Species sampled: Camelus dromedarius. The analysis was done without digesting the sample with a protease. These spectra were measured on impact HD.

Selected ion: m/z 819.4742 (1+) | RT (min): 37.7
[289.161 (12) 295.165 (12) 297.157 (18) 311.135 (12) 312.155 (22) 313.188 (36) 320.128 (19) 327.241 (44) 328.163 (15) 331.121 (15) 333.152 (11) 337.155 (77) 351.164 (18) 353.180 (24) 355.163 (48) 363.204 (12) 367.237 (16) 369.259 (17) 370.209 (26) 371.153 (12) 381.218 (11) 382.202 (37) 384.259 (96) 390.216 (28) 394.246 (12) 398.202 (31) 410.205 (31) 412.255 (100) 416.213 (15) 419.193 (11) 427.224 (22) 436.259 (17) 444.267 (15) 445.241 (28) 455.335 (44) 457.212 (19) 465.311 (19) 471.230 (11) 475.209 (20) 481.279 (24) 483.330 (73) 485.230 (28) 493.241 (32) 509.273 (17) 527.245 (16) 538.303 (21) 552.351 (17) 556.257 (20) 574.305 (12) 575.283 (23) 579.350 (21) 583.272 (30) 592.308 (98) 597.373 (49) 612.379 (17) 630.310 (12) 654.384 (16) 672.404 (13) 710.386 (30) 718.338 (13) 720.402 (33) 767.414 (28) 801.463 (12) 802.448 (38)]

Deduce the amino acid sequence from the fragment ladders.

Precursor (1+) at m/z 819.4742: neutral mass 818.467 Da.

y series from the C-terminal end, starting value H2O + H+ (19.018):
y(n) 337.155: +318.137 = a gap, left open
y(n) 493.241: +156.086 = tentatively R, or G + V, order unknown
y(n) 592.308: +99.067 = V
y(n) 720.402: +128.094 = K
What remains between the final y ion and the whole peptide (MH+)? 99.07 = V

b ladder, starting at 1.007 for a proton, read from the N-terminus:
b(n) 327.241: +326.234 = a gap, left open
b(n) 384.259: +57.018 = G
b(n) 483.330: +99.071 = V
b(n) 597.373: +114.043 = N
b(n) 654.384: +57.011 = G
Beyond the last b ion, up to the whole peptide (MH+, less water): 147.08 = F

The peptide assignment is VKVGVNGF, for which the calculated mass is 818.465 Da.

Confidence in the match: very strong
What each peak is: b3 at 327.241, int. GVNG at 328.163, y3 at 337.155, b4-NH3 at 367.237, int. VGVN at 370.209, b4 at 384.259, y4-NH3 at 419.193, a5 at 455.335, b5-H2O at 465.311, b5 at 483.330, y5 at 493.241, y6-NH3 at 575.283, b6-H2O at 579.350, y6 at 592.308, b6 at 597.373, b7 at 654.384, y7 at 720.402, precursor-H2O at 801.463, precursor-NH3 at 802.448